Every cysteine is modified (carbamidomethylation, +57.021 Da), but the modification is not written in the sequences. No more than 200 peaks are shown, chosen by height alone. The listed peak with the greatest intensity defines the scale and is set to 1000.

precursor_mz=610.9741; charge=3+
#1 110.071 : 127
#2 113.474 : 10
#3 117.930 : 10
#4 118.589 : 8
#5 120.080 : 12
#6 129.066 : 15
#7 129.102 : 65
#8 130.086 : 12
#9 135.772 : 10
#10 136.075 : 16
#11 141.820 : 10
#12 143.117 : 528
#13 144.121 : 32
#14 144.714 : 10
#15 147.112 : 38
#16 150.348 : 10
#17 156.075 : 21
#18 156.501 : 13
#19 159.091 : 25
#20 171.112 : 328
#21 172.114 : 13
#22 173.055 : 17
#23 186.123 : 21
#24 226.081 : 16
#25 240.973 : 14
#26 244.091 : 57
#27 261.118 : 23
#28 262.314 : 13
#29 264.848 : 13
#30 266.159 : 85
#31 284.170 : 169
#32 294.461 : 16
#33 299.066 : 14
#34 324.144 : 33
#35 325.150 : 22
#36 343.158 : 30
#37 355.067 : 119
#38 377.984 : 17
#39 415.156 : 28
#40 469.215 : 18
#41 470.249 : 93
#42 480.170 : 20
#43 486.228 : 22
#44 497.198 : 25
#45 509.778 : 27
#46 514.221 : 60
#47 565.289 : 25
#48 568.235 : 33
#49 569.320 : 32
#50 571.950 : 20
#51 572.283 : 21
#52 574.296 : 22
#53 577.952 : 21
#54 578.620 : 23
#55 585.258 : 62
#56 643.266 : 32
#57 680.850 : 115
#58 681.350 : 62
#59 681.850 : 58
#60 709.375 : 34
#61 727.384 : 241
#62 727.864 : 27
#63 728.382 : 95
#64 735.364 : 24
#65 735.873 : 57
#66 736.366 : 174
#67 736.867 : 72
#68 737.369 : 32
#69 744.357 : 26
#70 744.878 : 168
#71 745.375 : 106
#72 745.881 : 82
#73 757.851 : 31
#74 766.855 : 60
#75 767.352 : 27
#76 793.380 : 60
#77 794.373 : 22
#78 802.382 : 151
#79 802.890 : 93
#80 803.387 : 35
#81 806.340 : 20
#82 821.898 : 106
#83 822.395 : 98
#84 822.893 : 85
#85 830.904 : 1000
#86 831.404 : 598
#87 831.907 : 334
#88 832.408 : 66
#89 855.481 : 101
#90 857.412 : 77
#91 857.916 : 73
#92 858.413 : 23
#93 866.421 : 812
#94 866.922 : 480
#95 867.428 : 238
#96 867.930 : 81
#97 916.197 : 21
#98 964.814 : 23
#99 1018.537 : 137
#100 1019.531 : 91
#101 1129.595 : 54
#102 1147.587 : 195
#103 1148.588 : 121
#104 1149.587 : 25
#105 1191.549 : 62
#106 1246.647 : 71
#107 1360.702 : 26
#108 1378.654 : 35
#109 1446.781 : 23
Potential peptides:
#1 VAGDQNVEYKGTVWHK: 99%
Formula: C82H123N23O25
Calculated monoisotopic mass: 1829.9060 Da
Share of listed intensity explained: 88%
Precursor neutral mass: 1829.900 Da
Fragment annotation: immonium H at 110.071; internal AG at 129.066; y1-H2O at 129.102; y1-NH3 at 130.086; immonium Y at 136.075; a2 at 143.117; a2 13C at 144.121; y1 at 147.112; immonium W at 159.091; b2 at 171.112; b2 13C at 172.114; internal GD at 173.055; internal KG at 186.123; internal DQ at 244.091; y2-H2O at 266.159; y2 at 284.170; internal WH at 324.144; b4 at 343.158; internal GDQN at 415.156; y3 at 470.249; y8^2 at 509.778; y9-H2O^2 at 565.289; b6-NH3 at 568.235; y4 at 569.320; y9^2 at 574.296; y15^3 at 577.952; b6 at 585.258; y11^2 at 680.850; y11^2 13C at 681.350; y11^2 13C2 at 681.850; y6-H2O at 709.375; y6 at 727.384; y6 13C at 728.382; y12-H2O^2 at 735.873; y12-NH3^2 at 736.366; y12-NH3^2 13C at 736.867; y12-NH3^2 13C2 at 737.369; y12^2 at 744.878; y12^2 13C at 745.375; y12^2 13C2 at 745.881; y13-H2O^2 at 793.380; y13^2 at 802.382; y13^2 13C at 802.890; y13^2 13C2 at 803.387; y14-H2O^2 at 821.898; y14-H2O^2 13C at 822.395; y14-H2O^2 13C2 at 822.893; y14^2 at 830.904; y14^2 13C at 831.404; y14^2 13C2 at 831.907; y14^2 13C3 at 832.408; y7 at 855.481; y15-H2O^2 at 857.412; y15-H2O^2 13C at 857.916; y15-H2O^2 13C2 at 858.413; y15^2 at 866.421; y15^2 13C at 866.922; y15^2 13C2 at 867.428; y15^2 13C3 at 867.930; y8 at 1018.537; y9 at 1147.587; y9 13C at 1148.588; y9 13C2 at 1149.587; y10 at 1246.647; y11 at 1360.702

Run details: This one is from Homo sapiens. These are HCD spectra.